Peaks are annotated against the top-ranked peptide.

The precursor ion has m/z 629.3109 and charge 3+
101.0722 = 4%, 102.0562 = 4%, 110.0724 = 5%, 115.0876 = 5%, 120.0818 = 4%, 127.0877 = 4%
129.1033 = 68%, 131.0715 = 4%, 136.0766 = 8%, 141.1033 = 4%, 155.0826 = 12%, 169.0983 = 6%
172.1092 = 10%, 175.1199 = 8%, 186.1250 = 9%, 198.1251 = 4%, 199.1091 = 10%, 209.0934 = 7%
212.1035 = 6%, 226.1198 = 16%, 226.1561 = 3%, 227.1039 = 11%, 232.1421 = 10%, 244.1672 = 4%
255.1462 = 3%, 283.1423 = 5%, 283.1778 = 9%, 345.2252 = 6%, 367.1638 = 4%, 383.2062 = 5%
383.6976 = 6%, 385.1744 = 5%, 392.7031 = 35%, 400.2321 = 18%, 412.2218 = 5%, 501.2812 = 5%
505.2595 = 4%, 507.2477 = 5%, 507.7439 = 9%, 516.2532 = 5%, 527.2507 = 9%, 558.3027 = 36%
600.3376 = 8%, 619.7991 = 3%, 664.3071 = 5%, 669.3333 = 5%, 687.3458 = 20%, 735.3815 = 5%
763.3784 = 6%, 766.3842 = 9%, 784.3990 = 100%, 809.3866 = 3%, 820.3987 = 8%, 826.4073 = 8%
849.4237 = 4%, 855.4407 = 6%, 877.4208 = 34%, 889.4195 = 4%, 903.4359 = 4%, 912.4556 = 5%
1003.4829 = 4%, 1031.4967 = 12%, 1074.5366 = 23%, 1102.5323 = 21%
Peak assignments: 175.12 [y_1 +R], 232.14 [y_2 +G], 400.23 [y_4 +PA], 501.28 [y_5 +T], 558.30 [y_6 +G], 687.35 [y_7 +E], 784.40 [y_8 +P], 392.70 [y_8++], 855.44 [y_9 +A], 912.46 [y_10 +G], 505.26 [y_11++ +P], 664.31 [b_5], 763.38 [b_6 +V], 820.40 [b_7 +G], 877.42 [b_8 +G], 1031.50 [b_10 +PG], 516.25 [b_10++], 1102.53 [b_11 +A], 383.21 [y_4-NH3], 669.33 [y_7-H2O], 766.38 [y_8-H2O], 383.70 [y_8-H2O++], 507.25 [b_10-H2O++], 507.74 [b_10-NH3++], 735.38 [a_6], 849.42 [a_8], 1074.54 [a_11], 127.09 [internal-GP-CO], 141.10 [internal-AP-CO], 155.08 [internal-GP], 169.10 [internal-AP], 199.11 [internal-TP], 209.09 [internal-PE-H2O], 212.10 [internal-GGP], 226.12 [internal-PGA], 227.10 [internal-PE], 283.14 [internal-GPGA], 385.17 [internal-PEGT], 102.06 [immonium E], 136.08 [immonium Y]
Putative IDs: {"TYRENVGGPGAPEGTPAGR": 0.99}
PTMs: none
Formula: C79H124N26O28
Monoisotopic mass: 1884.9078 Da
Precursor mass error: +1.6 ppm
Share of listed intensity explained: 73%
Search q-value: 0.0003
Protein: BRD4-interacting chromatin-remodeling complex-associated protein (BICRA, Q9NZM4)
Location: 1390-1408
Measured neutral mass: 1884.911 Da
Residues the ladder does not order: T1-N5, P16-A17

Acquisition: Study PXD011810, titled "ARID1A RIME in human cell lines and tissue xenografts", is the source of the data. Sample source (organism): Homo sapiens. Recorded for this sample: treatment: BRG1 immunoprecipitation; extract: chromatin-bound proteins (RIME); method: Q Exactive HF, data-dependent MS2, label-free. Proteins were cut into peptides with trypsin. Acquired with HCD fragmentation.